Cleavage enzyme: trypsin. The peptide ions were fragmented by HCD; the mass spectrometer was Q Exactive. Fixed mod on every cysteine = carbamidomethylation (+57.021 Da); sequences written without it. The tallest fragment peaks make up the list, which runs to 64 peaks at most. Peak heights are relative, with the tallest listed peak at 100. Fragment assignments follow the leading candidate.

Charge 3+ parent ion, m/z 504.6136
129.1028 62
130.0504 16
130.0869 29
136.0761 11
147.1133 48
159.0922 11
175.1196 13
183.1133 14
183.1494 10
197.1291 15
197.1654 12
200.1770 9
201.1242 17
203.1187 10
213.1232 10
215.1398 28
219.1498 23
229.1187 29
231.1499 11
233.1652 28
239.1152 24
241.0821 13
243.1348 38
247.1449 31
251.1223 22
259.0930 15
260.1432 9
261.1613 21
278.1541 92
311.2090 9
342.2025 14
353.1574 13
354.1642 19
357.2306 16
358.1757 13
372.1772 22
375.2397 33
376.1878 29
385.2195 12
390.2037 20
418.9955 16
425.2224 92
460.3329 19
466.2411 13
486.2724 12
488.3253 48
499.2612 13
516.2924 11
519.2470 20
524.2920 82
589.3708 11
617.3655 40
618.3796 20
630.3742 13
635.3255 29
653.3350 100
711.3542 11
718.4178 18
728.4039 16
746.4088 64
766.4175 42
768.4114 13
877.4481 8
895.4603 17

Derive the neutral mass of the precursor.
1510.819 Da, obtained as 3 × (m/z − 1.00728).

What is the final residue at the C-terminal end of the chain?
Lysine, K.

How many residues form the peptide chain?
A total of 12 residues.

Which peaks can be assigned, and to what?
{"129.10": "y1-H2O", "130.09": "y1-NH3", "147.11": "y1", "200.18": "a2", "201.12": "EV-CO internal", "215.14": "LQ[Deamidated]-CO internal", "219.15": "VF-CO internal", "229.12": "EV internal", "233.17": "FL-CO internal", "243.13": "LQ[Deamidated] internal", "247.14": "VF internal", "259.09": "Q[Deamidated]Q[Deamidated] internal", "260.14": "y2-H2O", "261.16": "FL internal", "278.15": "y2", "342.20": "LEV internal", "357.23": "b3-H2O", "358.18": "EVF-H2O internal", "372.18": "LQ[Deamidated]Q[Deamidated] internal", "375.24": "b3", "376.19": "EVF internal", "390.20": "FLQ[Deamidated] internal", "425.22": "y3", "488.33": "b4", "519.25": "FLQ[Deamidated]Q[Deamidated] internal", "524.29": "y4", "589.37": "a5", "617.37": "b5", "635.33": "y5-H2O", "653.34": "y5", "718.42": "a6", "728.40": "b6-H2O", "746.41": "b6", "766.42": "y6", "877.45": "y7-H2O", "895.46": "y7"}

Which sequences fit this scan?
KVFLQ[Deamidated]Q[Deamidated]LEVFMK
Certainty: high